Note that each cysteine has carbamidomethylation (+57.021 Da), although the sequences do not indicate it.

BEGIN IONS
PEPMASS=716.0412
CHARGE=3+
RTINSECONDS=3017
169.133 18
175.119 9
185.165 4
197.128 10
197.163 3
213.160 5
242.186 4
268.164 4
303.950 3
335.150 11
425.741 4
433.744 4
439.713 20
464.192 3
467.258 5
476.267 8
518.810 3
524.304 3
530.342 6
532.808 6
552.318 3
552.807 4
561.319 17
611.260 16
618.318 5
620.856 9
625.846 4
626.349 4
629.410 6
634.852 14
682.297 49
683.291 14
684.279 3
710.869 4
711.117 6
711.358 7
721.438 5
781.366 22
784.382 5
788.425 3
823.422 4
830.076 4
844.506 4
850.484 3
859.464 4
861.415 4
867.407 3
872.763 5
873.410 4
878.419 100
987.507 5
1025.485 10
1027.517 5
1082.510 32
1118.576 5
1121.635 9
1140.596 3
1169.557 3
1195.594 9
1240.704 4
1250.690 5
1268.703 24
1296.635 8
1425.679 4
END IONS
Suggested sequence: KLKDVHETLGFPVAFECR
Estimated confidence: 0.99
PTMs: only the fixed ones
Theoretical neutral mass: 2145.1041 Da
Mass error: -1.1 ppm
Bond coverage: 13 of 17
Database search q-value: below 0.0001
Stretches of unproven order: K1-L2, K3-H6
Fragment annotation:
- 878.419: y7
- 682.297: y5
- 1082.510: y9
- 1268.703: b11
- 781.366: y6
- 439.713: y7 2+
- 169.133: internal PV-CO
- 561.319: b10 2+
- 611.260: y4
- 634.852: b11 2+
- 335.150: y2
- 197.128: internal PV
- 1025.485: y8
- 175.119: y1
- 1195.594: y10
- 1121.635: b10
- 476.267: b8 2+
- 1296.635: y11
- 532.808: b9 2+
- 721.438: b6
- 467.258: b8-H2O 2+
- 1250.690: b11-H2O
- 1425.679: y12
- 1240.704: a11
- 626.349: b11-H2O 2+ isotope
- 268.164: internal PVA
- 625.846: b11-H2O 2+
- 242.186: b2
- 425.741: b7 2+
- 552.807: b10-NH3 2+
- 552.318: b10-H2O 2+
- 850.484: b7
- 464.192: y3

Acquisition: The sample was sourced from Mus musculus. The study examines brain proteome changes in a creatine transporter (Slc6a8) knockout mouse model of creatine transporter deficiency and the effect of intranasal dodecyl creatine ester treatment. Label-free proteomics was done on cortex, hippocampus, cerebellum, brain stem and muscle from wild-type, vehicle-treated knockout and treated knockout mice (8 per group). This run set holds vehicle-treated knockout and wild-type mice. Enzymatic digestion was performed using trypsin. Peptides were fragmented with HCD and the spectra were recorded on Q Exactive HF.